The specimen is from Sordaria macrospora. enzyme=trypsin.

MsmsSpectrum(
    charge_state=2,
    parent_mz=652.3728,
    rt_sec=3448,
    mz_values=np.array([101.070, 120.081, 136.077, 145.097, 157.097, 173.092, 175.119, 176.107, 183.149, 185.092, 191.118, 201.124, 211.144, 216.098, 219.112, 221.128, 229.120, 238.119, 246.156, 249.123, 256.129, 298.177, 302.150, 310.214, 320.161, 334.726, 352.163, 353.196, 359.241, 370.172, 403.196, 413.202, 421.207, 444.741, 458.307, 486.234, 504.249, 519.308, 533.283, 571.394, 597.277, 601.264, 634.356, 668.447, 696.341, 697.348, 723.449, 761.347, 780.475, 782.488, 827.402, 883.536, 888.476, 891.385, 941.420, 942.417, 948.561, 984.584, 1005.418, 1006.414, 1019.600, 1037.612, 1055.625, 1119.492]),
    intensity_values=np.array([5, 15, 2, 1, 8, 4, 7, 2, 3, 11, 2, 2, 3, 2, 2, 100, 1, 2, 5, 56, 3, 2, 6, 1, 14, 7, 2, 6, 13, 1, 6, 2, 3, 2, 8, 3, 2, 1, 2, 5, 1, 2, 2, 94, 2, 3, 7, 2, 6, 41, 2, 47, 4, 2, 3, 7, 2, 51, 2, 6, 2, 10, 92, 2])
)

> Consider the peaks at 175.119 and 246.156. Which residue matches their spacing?
The gap amounts to 71.037; the matching residue is alanine (A) at residue mass 71.037.

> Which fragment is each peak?
imm(F) at 120.081, internal AT-CO at 145.097, internal AT at 173.092, y1 at 175.119, internal PL-CO at 183.149, internal FA-CO at 191.118, internal PL at 211.144, internal TN at 216.098, internal FA at 219.112, a2 at 221.128, y2 at 246.156, b2 at 249.123, b3-H2O at 302.150, internal PLV at 310.214, b3 at 320.161, y6++ at 334.726, y3 at 359.241, b4-H2O at 403.196, b4 at 421.207, y4 at 458.307, b5-H2O at 504.249, y10-H2O++ at 519.308, y5 at 571.394, y6 at 668.447, y7 at 782.488, y8 at 883.536, y9 at 984.584, y10-H2O at 1037.612, y10 at 1055.625

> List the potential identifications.
TFATTNPLVLAR
ID confidence: 99%

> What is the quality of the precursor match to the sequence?
Calc. m/z 652.3721, error +1.1 ppm.

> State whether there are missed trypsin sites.
Zero.

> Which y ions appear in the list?
y1, y2, y3, y4, y5, y6, y7, y8, y9 and y10.

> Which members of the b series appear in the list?
b2, b3 and b4.